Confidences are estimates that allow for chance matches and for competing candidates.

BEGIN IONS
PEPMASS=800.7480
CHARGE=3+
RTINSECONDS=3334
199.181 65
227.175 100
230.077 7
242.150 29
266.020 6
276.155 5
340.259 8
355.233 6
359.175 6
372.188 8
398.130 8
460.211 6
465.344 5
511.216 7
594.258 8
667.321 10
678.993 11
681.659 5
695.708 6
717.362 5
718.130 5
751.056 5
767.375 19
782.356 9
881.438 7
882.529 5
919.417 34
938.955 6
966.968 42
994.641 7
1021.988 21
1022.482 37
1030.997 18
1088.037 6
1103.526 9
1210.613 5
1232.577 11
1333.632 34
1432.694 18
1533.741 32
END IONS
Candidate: LLIQGNN(+0.98)ITVTEAIHDYVEEK
Est. probability: 60%
Other possibilities: LLIQGN(+0.98)NITVTEAIHDYVEEK 35%
Protein match: Ribosome hibernation promotion factor (hpf, P74518); Protein's organism: Synechocystis sp.; Observed mass: 2399.222 Da
Interpreted peaks under the best match:
276.16 y2
782.36 y6
919.42 y7
460.21 y7++
1103.53 y9
1232.58 y10
1333.63 y11
1432.69 y12
1533.74 y13
767.38 y13++
881.44 y15++
966.97 y17++
1031.00 y18++
227.18 b2
340.26 b3
1021.99 y18-H2O++
1022.48 y18-NH3++
199.18 a2
230.08 int. NN(+0.98)
242.15 int. IQ
355.23 int. LIQ

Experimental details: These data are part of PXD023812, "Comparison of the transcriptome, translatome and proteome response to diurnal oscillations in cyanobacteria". Organism(s): Synechocystis sp. PCC 6803 substr. GT-I. Sample details: strain: PCC 6803 substrain GT-I; material: cells; medium: BG-11; setting: turbidostat photobioreactor, artificial day-night light regime, 7% CO2. The digest was prepared with trypsin. Instrument and fragmentation method: Q Exactive HF, HCD.